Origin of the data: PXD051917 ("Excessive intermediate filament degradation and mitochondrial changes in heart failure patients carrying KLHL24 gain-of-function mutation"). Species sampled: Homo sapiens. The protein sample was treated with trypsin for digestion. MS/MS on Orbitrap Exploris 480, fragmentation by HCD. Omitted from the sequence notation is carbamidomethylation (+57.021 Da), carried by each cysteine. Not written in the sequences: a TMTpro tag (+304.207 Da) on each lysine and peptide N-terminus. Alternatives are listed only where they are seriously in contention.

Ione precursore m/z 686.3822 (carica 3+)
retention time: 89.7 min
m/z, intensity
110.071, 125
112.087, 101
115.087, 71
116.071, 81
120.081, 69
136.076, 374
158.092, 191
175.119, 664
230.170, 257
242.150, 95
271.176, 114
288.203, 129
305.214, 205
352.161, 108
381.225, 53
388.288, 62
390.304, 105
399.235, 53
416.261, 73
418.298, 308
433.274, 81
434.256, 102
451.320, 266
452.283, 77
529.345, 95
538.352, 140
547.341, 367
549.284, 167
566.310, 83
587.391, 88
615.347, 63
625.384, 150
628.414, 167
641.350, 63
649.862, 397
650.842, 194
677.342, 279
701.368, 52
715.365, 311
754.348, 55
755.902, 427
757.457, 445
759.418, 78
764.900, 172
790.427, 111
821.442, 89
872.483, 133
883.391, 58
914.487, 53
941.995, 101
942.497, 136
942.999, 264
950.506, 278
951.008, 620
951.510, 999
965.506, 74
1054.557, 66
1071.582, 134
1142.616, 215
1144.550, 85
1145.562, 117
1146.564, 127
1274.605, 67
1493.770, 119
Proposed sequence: IEPDRAQADEVLQLR
ID confidence: 99%
PTMs: only the fixed ones
Molecular formula: C82[13C]7H150N24[15N]2O29
Monoisotopic mass: 2056.1238 Da
Backbone bonds with an ion: 12 of 14
Source protein: Periplakin (PPL, O60437)
Neutral mass: 2056.125 Da
Fragment ions:
112.087 → Imm-R-NH3
158.092 → y1-NH3
175.119 → y1
242.150 → int. LQ
271.176 → y2-NH3
288.203 → y2
305.214 → intact tag
390.304 → a1
399.235 → y3-NH3
416.261 → y3
418.298 → b1
529.345 → y4
547.341 → b2
628.414 → y5
641.350 → y11-NH3++
649.862 → y11++
650.842 → b9++
715.365 → b10++
755.902 → y13++
757.457 → y6
759.418 → b4
764.900 → b11++
821.442 → b12++
872.483 → y7
1054.557 → y9-NH3
1071.582 → y9
1142.616 → y10
1493.770 → y13-NH3